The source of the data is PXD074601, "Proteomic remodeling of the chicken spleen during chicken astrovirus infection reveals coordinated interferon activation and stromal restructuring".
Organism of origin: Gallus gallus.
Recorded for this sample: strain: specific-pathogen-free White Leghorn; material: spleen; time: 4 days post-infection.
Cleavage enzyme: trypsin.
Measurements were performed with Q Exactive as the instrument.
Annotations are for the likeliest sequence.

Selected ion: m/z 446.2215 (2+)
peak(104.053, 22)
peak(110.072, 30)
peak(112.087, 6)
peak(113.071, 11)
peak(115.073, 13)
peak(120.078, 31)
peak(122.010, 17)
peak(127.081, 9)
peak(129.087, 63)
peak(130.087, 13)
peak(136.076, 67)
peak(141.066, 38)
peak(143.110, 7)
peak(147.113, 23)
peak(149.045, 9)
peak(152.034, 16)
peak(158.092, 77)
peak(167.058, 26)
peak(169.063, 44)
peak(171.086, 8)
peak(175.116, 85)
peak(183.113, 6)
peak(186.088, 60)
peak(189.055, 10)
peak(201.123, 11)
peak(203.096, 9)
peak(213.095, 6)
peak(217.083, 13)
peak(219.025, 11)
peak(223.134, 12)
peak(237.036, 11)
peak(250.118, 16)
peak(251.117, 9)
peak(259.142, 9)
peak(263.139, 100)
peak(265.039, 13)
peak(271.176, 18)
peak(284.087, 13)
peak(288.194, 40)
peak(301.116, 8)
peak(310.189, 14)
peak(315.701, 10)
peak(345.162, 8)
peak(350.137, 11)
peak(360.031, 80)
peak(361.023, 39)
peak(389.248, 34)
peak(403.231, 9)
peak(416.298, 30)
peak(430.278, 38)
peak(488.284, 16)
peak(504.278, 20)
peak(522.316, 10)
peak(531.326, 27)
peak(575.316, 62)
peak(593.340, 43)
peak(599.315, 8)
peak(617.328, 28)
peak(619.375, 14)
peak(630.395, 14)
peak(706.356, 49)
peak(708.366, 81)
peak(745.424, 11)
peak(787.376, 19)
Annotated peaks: 175.116 -> y1+ +R | 389.248 -> y3+ +TL | 504.278 -> y4+ +D | 575.316 -> y5+ +A | 706.356 -> y6+ +M | 186.088 -> b2+ +NA | 271.176 -> y2-NH3+ | 169.063 -> b2-NH3+ | 158.092 -> a2+ | 104.053 -> immonium M | 112.087 -> immonium R-NH3
Top candidate: NAMADTLR
Match probability: 99%
Mods: none | Formula: C35H62N12O13S | Calculated monoisotopic mass: 890.4280 Da | Precursor mass error: +0.5 ppm | Matched intensity: 29% | Bond coverage: 5 of 7 | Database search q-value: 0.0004 | Observed mass: 890.428 Da